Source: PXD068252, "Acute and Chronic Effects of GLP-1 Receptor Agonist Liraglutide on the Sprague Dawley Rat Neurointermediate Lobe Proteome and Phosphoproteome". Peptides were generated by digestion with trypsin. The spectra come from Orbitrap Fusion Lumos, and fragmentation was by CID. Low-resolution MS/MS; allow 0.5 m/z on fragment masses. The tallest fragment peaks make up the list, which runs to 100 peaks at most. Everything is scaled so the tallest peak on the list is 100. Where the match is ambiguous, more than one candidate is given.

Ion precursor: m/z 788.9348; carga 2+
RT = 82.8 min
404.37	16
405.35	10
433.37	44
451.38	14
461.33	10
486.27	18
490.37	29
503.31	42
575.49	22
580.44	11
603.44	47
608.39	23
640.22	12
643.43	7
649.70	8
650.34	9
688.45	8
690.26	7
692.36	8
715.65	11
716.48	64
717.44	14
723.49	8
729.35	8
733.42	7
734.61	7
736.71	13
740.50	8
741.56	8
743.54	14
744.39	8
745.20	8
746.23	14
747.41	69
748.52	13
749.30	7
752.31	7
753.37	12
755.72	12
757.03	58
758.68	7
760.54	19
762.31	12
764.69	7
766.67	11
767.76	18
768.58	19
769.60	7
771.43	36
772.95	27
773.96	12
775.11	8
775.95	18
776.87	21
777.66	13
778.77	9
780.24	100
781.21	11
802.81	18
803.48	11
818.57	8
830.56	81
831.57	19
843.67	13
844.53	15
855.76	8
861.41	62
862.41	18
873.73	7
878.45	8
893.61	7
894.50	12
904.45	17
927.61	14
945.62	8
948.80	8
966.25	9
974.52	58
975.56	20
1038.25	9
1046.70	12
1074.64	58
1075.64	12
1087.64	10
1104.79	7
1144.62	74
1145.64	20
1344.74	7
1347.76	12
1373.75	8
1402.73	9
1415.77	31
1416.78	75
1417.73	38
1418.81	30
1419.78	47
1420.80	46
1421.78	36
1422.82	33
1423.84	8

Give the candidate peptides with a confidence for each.
(+304.21)-QGIINPFPAC(+57.02)R
How sure: almost certain
Close rivals: nothing close

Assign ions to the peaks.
{"433.37": "b1+", "486.27": "y4-NH3+", "490.37": "b2+", "503.31": "y4+", "575.49": "a3+", "603.44": "b3+", "650.34": "y5+", "688.45": "a4+", "716.48": "b4+", "717.44": "b4+ isotope", "729.35": "y6-H2O+", "747.41": "y6+", "748.52": "y6+ isotope", "780.24": "prec-H2O++", "830.56": "b5+", "831.57": "b5+ isotope", "861.41": "y7+", "862.41": "y7+ isotope", "927.61": "b6+", "974.52": "y8+", "975.56": "y8+ isotope", "1046.70": "a7+", "1074.64": "b7+", "1075.64": "b7+ isotope", "1087.64": "y9+", "1144.62": "y10+", "1145.64": "y10+ isotope", "1402.73": "b10+"}

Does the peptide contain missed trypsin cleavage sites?
No.

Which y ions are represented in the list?
y4, y5, y6, y7, y8, y9 and y10.

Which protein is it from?
Kinesin family member 21A (Kif21a, D4A1V5), residues 1262 to 1272.